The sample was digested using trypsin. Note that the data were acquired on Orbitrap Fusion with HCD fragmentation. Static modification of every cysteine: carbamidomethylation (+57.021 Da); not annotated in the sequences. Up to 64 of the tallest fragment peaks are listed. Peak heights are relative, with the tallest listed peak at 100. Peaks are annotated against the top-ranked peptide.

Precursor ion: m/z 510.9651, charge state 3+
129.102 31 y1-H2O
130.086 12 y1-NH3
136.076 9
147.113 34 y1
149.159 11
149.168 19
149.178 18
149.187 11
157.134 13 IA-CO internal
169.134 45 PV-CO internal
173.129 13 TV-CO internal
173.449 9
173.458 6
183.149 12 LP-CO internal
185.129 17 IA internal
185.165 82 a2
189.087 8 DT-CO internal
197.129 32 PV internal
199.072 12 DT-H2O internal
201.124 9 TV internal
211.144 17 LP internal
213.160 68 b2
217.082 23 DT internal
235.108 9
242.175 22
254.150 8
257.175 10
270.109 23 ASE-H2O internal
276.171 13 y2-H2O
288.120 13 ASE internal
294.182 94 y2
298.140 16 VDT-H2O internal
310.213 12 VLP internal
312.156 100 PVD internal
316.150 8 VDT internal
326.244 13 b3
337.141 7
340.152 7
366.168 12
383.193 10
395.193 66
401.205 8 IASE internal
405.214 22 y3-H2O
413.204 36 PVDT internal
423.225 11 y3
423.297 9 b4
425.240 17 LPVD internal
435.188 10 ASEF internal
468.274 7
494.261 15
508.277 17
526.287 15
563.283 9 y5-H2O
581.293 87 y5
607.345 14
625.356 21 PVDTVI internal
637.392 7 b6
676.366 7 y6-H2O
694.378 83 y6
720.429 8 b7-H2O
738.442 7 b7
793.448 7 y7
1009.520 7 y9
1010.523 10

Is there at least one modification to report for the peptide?
No.

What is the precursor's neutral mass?
1529.873 Da, from (m/z − 1.00728) × 3.

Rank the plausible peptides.
IVLPVDTVIASEFK
Reliability: 95%

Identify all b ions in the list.
b2, b3, b4, b6 and b7.

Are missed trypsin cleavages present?
No missed cleavages.